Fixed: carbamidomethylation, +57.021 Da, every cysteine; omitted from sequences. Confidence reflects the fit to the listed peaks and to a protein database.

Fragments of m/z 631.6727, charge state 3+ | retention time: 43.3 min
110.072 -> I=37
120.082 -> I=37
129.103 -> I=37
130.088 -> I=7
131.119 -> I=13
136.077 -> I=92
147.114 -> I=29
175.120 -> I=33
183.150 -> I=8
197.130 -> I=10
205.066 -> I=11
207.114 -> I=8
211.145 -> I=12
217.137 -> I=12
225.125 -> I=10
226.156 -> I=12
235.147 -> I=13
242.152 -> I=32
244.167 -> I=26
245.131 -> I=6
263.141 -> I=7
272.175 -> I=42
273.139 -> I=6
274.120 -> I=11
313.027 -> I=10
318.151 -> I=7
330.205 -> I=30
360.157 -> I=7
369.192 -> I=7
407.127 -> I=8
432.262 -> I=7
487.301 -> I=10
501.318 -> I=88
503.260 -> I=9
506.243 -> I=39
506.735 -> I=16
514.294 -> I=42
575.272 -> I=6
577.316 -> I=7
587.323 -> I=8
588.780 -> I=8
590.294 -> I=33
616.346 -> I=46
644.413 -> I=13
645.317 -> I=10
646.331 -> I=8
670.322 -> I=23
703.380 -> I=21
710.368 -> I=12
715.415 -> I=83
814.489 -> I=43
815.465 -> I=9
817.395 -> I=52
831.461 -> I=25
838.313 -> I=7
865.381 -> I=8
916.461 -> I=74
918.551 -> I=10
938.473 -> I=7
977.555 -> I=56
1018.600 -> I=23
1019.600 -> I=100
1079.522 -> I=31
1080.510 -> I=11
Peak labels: y1 at 147.114 | y2 at 244.167 | y4 at 501.318 | y5 at 616.346 | y6 at 715.415 | y7 at 814.489 | y8 at 977.555 | b7 at 670.322 | b8 at 817.395 | b9 at 916.461 | b10 at 1079.522 | y1-H2O at 129.103 | y1-NH3 at 130.088 | y2-H2O at 226.156 | internal VY-CO at 235.147 | internal VY at 263.141 | Imm-F at 120.082 | Imm-Y at 136.077
Proposed peptide: KANPGSDFVYVVDTRPK 99%
Chemical formula: C85H133N23O26
Monoisotopic mass: 1891.9792 Da
Precursor error: +9.0 ppm
Cleavages seen: 9 of 16
Source protein: Phosphatidylinositol-3-phosphate phosphatase MTMR7 (MTMR7, Q9Y216)
Position in protein: 228-244
Protein's organism: Homo sapiens
Measured neutral mass: 1891.996 Da

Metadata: Sample source (organism): Homo sapiens. Protease used: trypsin. Precursors were fragmented using HCD.